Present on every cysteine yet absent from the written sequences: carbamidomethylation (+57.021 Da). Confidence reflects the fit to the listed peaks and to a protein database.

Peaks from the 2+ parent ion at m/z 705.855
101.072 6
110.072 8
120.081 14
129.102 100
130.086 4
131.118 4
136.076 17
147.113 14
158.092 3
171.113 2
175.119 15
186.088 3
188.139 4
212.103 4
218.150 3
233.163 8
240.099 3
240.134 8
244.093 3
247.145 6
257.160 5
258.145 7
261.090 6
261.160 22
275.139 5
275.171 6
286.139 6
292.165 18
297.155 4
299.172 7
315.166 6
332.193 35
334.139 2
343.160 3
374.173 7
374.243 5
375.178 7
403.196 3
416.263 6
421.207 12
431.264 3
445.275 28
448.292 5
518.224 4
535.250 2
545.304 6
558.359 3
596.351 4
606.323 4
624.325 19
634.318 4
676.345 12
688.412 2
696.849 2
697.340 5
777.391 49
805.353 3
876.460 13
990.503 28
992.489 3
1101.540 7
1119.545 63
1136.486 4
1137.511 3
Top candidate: YKENVTMEQLR, 99%
Formula: C60H99N17O20S
Intensity explained: 50%
Protein match: DPY30 domain-containing protein 1 (DYDC1, Q8WWB3)
Position in protein: 40-50
Protein's organism: Homo sapiens
Neutral mass: 1409.695 Da
Fragment annotation:
101.072 immonium Q
136.076 immonium Y
158.092 y1-17
175.119 y1
240.134 internal KE-18
244.093 internal EN
258.145 internal KE
261.090 internal ME
275.139 b2-17
292.165 b2
297.155 internal NVT-18
315.166 internal NVT
343.160 internal ENV
403.196 b3-18
416.263 y3
421.207 b3
518.224 b4-17
535.250 b4
545.304 y4
606.323 a5
624.325 y10^2
634.318 b5
676.345 y5
696.849 prec-18^2
697.340 prec-17^2
777.391 y6
876.460 y7
990.503 y8
1101.540 y9-18
1119.545 y9

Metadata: Organism: Homo sapiens. Sample details: material: ejaculated spermatozoa. enzyme=trypsin. How were the ions fragmented? By HCD.